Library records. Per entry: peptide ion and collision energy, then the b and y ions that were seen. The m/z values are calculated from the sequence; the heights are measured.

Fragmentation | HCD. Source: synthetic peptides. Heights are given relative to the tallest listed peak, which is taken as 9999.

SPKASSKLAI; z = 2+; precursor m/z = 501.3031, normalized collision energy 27
132.102 Th, 1043 [y1]
185.092 Th, 1918 [b2]
203.139 Th, 3508 [y2]
313.187 Th, 1617 [b3]
316.223 Th, 504 [y3]
343.695 Th, 881 [b7^2+]
384.224 Th, 1889 [b4]
400.237 Th, 3545 [b8^2+]
409.261 Th, 7934 [y8^2+]
435.756 Th, 9999 [b9^2+]
444.318 Th, 242 [y4]
457.787 Th, 3298 [y9^2+]
471.256 Th, 655 [b5]
531.350 Th, 477 [y5]
618.382 Th, 1867 [y6]
686.383 Th, 2688 [b7]
689.419 Th, 3112 [y7]
799.467 Th, 2383 [b8]
817.514 Th, 2003 [y8]
870.504 Th, 725 [b9]

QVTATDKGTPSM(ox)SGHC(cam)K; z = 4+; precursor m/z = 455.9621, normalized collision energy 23
228.134 Th, 739 [b2]
294.632 Th, 318 [y5^2+]
307.130 Th, 1161 [y8^3+]
340.813 Th, 221 [y9^3+]
368.149 Th, 357 [y6^2+]
402.518 Th, 482 [y11^3+]
440.861 Th, 1149 [y12^3+]
444.202 Th, 319 [y3]
460.192 Th, 6972 [y8^2+]
474.543 Th, 3615 [y13^3+]
498.222 Th, 5356 [y14^3+]
501.224 Th, 362 [y4]
510.716 Th, 381 [y9^2+]
531.905 Th, 9999 [y15^3+]
539.226 Th, 1482 [y10^2+]
564.927 Th, 619 [y16^3+]
588.256 Th, 1326 [y5]
660.787 Th, 403 [y12^2+]
711.311 Th, 1341 [y13^2+]
746.830 Th, 460 [y14^2+]

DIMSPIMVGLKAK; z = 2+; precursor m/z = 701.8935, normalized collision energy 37
147.113 Th, 680 [y1]
218.150 Th, 1149 [y2]
229.118 Th, 9999 [b2]
346.245 Th, 2049 [y3]
360.159 Th, 2324 [b3]
430.275 Th, 111 [y8^2+]
447.191 Th, 739 [b4]
459.329 Th, 1029 [y4]
478.802 Th, 2163 [y9^2+]
516.350 Th, 4677 [y5]
522.318 Th, 682 [y10^2+]
544.244 Th, 69 [b5]
615.419 Th, 3520 [y6]
746.459 Th, 5400 [y7]
859.543 Th, 1959 [y8]
956.596 Th, 6918 [y9]
1043.628 Th, 3518 [y10]
1174.669 Th, 1827 [y11]

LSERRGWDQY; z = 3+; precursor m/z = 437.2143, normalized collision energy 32
182.081 Th, 1857 [y1]
201.123 Th, 277 [b2]
321.688 Th, 190 [b5^2+]
350.198 Th, 280 [b6^2+]
443.238 Th, 317 [b7^2+]
500.752 Th, 9999 [b8^2+]
564.781 Th, 1919 [b9^2+]
598.776 Th, 211 [y9^2+]

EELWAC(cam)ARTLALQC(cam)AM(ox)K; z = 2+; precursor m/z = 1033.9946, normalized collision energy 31
147.113 Th, 6537 [y1]
259.092 Th, 7377 [b2]
294.148 Th, 5571 [y2]
365.185 Th, 4372 [y3]
372.177 Th, 7114 [b3]
525.216 Th, 5668 [y4]
558.256 Th, 2607 [b4]
629.293 Th, 3359 [b5]
651.319 Th, 2790 [b11^2+]
766.359 Th, 2842 [y6]
848.410 Th, 2798 [y14^2+]
904.952 Th, 3703 [y15^2+]
1016.462 Th, 6425 [b8]
1230.594 Th, 6025 [b10]
1301.631 Th, 8822 [b11]
1414.715 Th, 9999 [b12]
1542.773 Th, 9208 [b13]
1773.841 Th, 3100 [b15]

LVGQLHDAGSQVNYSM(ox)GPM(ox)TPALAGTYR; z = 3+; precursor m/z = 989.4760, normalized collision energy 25
175.119 Th, 563 [y1]
213.160 Th, 342 [b2]
338.182 Th, 918 [y2]
398.240 Th, 137 [b4]
424.735 Th, 498 [y8^2+]
439.230 Th, 408 [y3]
475.259 Th, 98 [y9^2+]
496.251 Th, 3840 [y4]
511.324 Th, 120 [b5]
553.783 Th, 1095 [b11^2+]
567.289 Th, 3757 [y5]
597.303 Th, 4938 [y11^2+]
603.317 Th, 1066 [b12^2+]
625.814 Th, 4914 [y12^2+]
648.383 Th, 526 [b6]
660.339 Th, 2219 [b13^2+]
680.373 Th, 1535 [y6]
699.331 Th, 3413 [y13^2+]
741.870 Th, 2472 [b14^2+]
742.847 Th, 3361 [y14^2+]
751.410 Th, 548 [y7]
763.410 Th, 793 [b7]
785.386 Th, 719 [b15^2+]
824.379 Th, 1698 [y15^2+]
834.447 Th, 1031 [b8]
848.462 Th, 9999 [y8]
858.904 Th, 617 [b16^2+]
881.400 Th, 1442 [y16^2+]
887.415 Th, 1171 [b17^2+]
891.468 Th, 449 [b9]
930.935 Th, 539 [y17^2+]
935.941 Th, 317 [b18^2+]
949.510 Th, 2484 [y9]
994.964 Th, 285 [y18^2+]
1009.459 Th, 907 [b19^2+]
1038.480 Th, 121 [y19^2+]
1059.983 Th, 1725 [b20^2+]
1066.991 Th, 145 [y20^2+]
1096.546 Th, 503 [y10]
1106.559 Th, 1855 [b11]
1144.028 Th, 699 [b22^2+]
1193.598 Th, 3276 [y11]
1200.570 Th, 559 [b23^2+]
1205.627 Th, 3471 [b12]
1228.552 Th, 349 [y23^2+]
1236.088 Th, 424 [b24^2+]
1250.620 Th, 5004 [y12]
1315.123 Th, 135 [b26^2+]
1319.670 Th, 2472 [b13]
1377.634 Th, 330 [y26^2+]
1397.655 Th, 1387 [y13]
1482.734 Th, 2381 [b14]
1484.687 Th, 1990 [y14]
1569.766 Th, 1131 [b15]
1647.750 Th, 359 [y15]
1716.801 Th, 1576 [b16]
1761.793 Th, 263 [y16]
1773.823 Th, 1033 [b17]

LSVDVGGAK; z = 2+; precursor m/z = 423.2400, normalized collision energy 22
147.113 Th, 113 [y1]
201.123 Th, 4792 [b2]
218.150 Th, 54 [y2]
275.171 Th, 125 [y3]
300.192 Th, 91 [b3]
323.182 Th, 867 [y7^2+]
332.193 Th, 726 [y4]
366.698 Th, 232 [y8^2+]
415.219 Th, 287 [b4]
431.261 Th, 1337 [y5]
514.287 Th, 67 [b5]
546.288 Th, 4189 [y6]
645.357 Th, 9999 [y7]
699.367 Th, 19 [b8]
732.389 Th, 8632 [y8]